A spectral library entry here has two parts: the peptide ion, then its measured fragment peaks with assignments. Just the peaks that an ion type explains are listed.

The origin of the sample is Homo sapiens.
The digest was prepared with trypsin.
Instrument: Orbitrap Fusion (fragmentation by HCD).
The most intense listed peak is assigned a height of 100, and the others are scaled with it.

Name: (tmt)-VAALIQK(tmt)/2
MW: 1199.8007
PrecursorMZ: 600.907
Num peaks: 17
230.170 100 intact tag
256.165 3 internal AAL
301.242 21 a1
329.238 24 b1
372.282 3 a2
376.276 37 y1
400.273 21 b2
471.312 31 b3
487.310 6 y2-NH3
504.335 24 y2
584.397 30 b4
617.417 16 y3
697.481 13 b5
730.502 8 y4
801.535 9 y5
825.536 6 b6
872.576 21 y6
Estimated probability: 98%

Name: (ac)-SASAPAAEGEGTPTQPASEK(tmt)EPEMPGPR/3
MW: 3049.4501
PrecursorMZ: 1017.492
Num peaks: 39
141.102 20 internal AP-CO
169.097 34 internal AP
181.097 4 internal TP-H2O
183.076 22 b2-H2O
187.071 4 internal EG
199.107 4 internal TP
201.087 10 b2
230.170 17 intact tag
240.134 32 internal APA
260.124 6 a3
270.108 100 b3-H2O
288.118 15 b3
309.156 10 internal PTQ-H2O
327.167 9 internal PTQ
341.143 34 b4-H2O
359.155 11 b4
369.176 25 internal PAAE
409.218 8 y4-NH3
527.247 7 b6
555.238 7 internal PAAEGE
557.286 20 y5
783.381 34 y7
827.426 36 y13(2+)
882.946 8 y14-NH3(2+)
891.458 6 y14(2+)
912.424 7 y8
941.981 4 y15(2+)
990.505 53 y16(2+)
1041.031 5 y17(2+)
1069.550 13 y18(2+)
1154.068 5 y20-NH3(2+)
1162.575 9 y20(2+)
1227.096 4 y21(2+)
1269.679 6 y9
1346.660 5 y24(2+)
1485.756 7 y11
1556.787 4 y12
1653.850 39 y13
1980.007 10 y16
Estimated probability: 99%